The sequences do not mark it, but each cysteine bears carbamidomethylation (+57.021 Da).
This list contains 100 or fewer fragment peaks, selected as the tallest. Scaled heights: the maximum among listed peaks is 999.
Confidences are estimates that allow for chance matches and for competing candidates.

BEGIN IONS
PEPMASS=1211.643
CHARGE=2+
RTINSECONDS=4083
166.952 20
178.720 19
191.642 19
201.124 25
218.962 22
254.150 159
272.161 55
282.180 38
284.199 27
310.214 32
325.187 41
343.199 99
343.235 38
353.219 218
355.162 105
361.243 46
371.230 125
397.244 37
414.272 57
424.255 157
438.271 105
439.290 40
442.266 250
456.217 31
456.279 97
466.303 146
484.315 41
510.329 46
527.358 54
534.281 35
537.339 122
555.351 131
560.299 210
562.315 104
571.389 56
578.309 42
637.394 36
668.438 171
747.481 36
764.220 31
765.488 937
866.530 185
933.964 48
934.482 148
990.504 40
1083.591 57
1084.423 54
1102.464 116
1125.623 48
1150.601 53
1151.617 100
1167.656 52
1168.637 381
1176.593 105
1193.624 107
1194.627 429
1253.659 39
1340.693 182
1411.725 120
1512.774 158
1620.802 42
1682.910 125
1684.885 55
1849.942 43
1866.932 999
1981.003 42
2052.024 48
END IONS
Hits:
- ASLVALPEQTASEEETPPPLLTK at M+1 [90%]
Calculated monoisotopic mass: 2420.2686 Da
Matched intensity: 64%
Source protein: Apoptotic chromatin condensation inducer in the nucleus (ACIN1, Q9UKV3)
Measured neutral mass: 2421.271 Da (M+1 peak)
Annotated peaks: 361.24 = y3, 571.39 = y5, 668.44 = y6, 765.49 = y7, 866.53 = y8, 1253.66 = y11, 1340.69 = y12, 1411.73 = y13, 1512.77 = y14, 1866.93 = y17, 933.96 = y17++, 990.50 = y18++, 272.16 = b3, 371.23 = b4, 442.27 = b5, 555.35 = b6, 1168.64 = b12, 343.24 = y3-H2O, 747.48 = y7-H2O, 254.15 = b3-H2O, 353.22 = b4-H2O, 424.26 = b5-H2O, 537.34 = b6-H2O, 1150.60 = b12-H2O, 414.27 = a5, 527.36 = a6, 201.12 = int SL, 282.18 = int ALP, 284.20 = int LVA, 355.16 = int PEQ

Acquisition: The biological material was derived from Homo sapiens. Conditions of this sample: strain: U2OS; treatment: hydroxyurea; time: 2 h; extract: His10-SUMO-2 conjugate purification (denaturing). Peptides were generated by digestion with trypsin. Tandem mass spectra were obtained by HCD.